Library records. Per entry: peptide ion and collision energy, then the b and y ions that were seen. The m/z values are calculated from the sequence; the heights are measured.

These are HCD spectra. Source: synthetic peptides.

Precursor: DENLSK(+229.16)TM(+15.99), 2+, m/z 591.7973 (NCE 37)
166.053 46 y1+
245.077 93 b2+
267.101 43 y2+
356.199 3 y4++
359.120 60 b3+
412.741 4 y5++
472.204 6 b4+
624.359 33 y3+
711.391 100 y4+
824.475 18 y5+
916.494 13 b6+
938.518 7 y6+

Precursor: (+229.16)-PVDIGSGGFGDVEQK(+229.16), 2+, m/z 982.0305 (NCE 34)
376.276 58 y1+
426.291 15 b2+
504.334 27 y2+
541.318 100 b3+
633.377 17 y3+
654.402 17 b4+
711.424 9 b5+
732.445 23 y4+
798.456 9 b6+
855.477 7 b7+
904.494 12 y6+
912.499 8 b8+
1059.567 4 b9+
1108.584 5 y8+
1165.605 5 y9+
1231.616 21 b11+
1252.637 6 y10+
1309.659 19 y11+
1330.684 5 b12+
1422.743 10 y12+
1459.727 7 b13+
1537.770 5 y13+

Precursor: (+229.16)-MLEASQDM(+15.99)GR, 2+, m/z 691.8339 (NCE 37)
175.119 50 y1+
232.140 40 y2+
361.211 100 b1+
379.176 40 y3+
474.295 54 b2+
603.337 98 b3+
674.374 67 b4+
761.406 42 b5+
780.331 6 y7+
889.465 23 b6+
909.373 4 y8+
1004.492 98 b7+
1022.457 6 y9+

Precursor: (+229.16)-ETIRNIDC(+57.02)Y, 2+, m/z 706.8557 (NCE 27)
182.081 1 y1+
342.112 7 y2+
359.213 7 b1+
365.226 4 b4++
422.248 5 b5++
457.139 2 y3+
460.260 5 b2+
478.790 3 b6++
536.303 100 b7++
573.345 6 b3+
616.319 9 b8++
729.446 2 b4+
953.451 3 y7+
1071.600 3 b7+

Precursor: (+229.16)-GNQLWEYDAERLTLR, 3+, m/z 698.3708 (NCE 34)
175.119 45 y1+
287.192 3 b1+
288.203 4 y2+
329.722 29 y5++
389.251 5 y3+
394.243 1 y6++
401.235 7 b2+
429.761 100 y7++
487.275 4 y8++
502.335 8 y4+
529.293 31 b3+
568.807 35 y9++
633.328 3 y10++
642.377 45 b4+
658.436 2 y5+
726.367 6 y11++
782.910 5 y12++
796.389 4 b11++
828.457 12 b5+
846.939 2 y13++
852.931 2 b12++
858.516 4 y7+
903.455 7 b13++
903.960 9 y14++
957.499 19 b6+
959.997 13 b14++
973.543 1 y8+
1120.562 5 b7+
1136.606 1 y9+
1235.589 10 b8+
1435.669 3 b10+